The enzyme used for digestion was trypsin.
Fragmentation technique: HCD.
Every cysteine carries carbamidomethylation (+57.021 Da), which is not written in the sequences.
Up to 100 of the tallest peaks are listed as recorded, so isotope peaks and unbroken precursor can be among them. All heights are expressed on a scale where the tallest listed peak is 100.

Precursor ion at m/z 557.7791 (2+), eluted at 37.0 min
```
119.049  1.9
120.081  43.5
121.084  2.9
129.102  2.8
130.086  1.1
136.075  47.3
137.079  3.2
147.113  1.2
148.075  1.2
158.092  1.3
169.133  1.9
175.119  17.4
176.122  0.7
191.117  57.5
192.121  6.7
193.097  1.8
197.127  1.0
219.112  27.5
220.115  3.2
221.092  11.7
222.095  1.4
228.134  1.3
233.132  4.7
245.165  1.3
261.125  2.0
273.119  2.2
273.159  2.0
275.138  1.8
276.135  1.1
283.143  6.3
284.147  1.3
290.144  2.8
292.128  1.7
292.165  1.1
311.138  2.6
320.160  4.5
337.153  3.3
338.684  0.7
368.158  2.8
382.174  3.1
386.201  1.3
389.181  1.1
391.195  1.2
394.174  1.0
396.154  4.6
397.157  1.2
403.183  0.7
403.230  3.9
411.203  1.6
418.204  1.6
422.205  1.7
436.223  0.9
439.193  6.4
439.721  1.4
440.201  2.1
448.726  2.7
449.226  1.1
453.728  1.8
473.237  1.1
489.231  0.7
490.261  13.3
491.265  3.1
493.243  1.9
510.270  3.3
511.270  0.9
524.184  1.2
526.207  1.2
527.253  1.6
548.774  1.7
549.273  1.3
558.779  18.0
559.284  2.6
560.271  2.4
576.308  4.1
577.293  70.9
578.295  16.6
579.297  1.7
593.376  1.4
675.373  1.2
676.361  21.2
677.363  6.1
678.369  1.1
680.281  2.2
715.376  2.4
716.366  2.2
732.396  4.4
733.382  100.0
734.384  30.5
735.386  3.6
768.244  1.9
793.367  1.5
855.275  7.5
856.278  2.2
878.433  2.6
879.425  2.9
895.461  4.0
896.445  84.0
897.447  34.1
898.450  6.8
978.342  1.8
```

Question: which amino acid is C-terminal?
R (arginine).

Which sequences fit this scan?
AFYGVSSLN(deam)R
Conf.: 99%
Lower-ranked matches: none

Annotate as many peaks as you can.
* 120.08 = imm. F
* 121.08 = imm. F+i
* 136.08 = imm. Y
* 137.08 = imm. Y+i
* 158.09 = y1-NH3
* 175.12 = y1
* 176.12 = y1+i
* 191.12 = a2
* 192.12 = a2+i
* 193.10 = internal YG-CO
* 219.11 = b2
* 220.12 = b2+i
* 221.09 = internal YG
* 222.10 = internal YG+i
* 273.12 = y2-NH3
* 283.14 = internal FY-CO
* 284.15 = internal FY-CO+i
* 290.14 = y2
* 311.14 = internal FY
* 320.16 = internal YGV
* 338.68 = y6^2
* 368.16 = internal FYG
* 382.17 = b3
* 386.20 = y3-NH3
* 403.18 = internal SSLN(deam)
* 403.23 = y3
* 411.20 = a4
* 439.19 = b4
* 439.72 = y8-H2O^2
* 440.20 = b4+i
* 448.73 = y8^2
* 449.23 = y8^2+i
* 473.24 = y4-NH3
* 490.26 = y4
* 491.27 = y4+i
* 548.77 = precursor-H2O^2
* 549.27 = precursor-H2O^2+i
* 560.27 = y5-NH3
* 577.29 = y5
* 578.30 = y5+i
* 579.30 = y5+2i
* 676.36 = y6
* 677.36 = y6+i
* 678.37 = y6+2i
* 715.38 = y7-H2O
* 733.38 = y7
* 734.38 = y7+i
* 735.39 = y7+2i
* 878.43 = y8-H2O
* 879.43 = y8-NH3
* 896.45 = y8
* 897.45 = y8+i
* 898.45 = y8+2i